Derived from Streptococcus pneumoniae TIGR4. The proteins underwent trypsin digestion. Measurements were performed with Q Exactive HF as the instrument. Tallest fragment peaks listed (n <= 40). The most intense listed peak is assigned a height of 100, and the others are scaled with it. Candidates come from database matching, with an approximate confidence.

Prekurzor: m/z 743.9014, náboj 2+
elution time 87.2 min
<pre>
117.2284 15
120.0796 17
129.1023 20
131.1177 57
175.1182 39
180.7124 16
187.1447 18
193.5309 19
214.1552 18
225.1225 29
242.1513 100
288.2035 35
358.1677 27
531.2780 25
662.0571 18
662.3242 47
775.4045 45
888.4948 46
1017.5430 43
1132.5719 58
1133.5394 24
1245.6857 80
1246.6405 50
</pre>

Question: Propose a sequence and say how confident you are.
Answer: LQIDELLMNELR, very strong, 99%

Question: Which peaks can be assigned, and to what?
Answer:
175.1182 → y1
288.2035 → y2
531.2780 → y4
662.3242 → y5
775.4045 → y6
888.4948 → y7
1017.5430 → y8
1132.5719 → y9
242.1513 → b2
225.1225 → b2-NH3
214.1552 → a2

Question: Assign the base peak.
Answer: m/z 242.1513 = b2; the first 2 residues (LQ), charge 1+.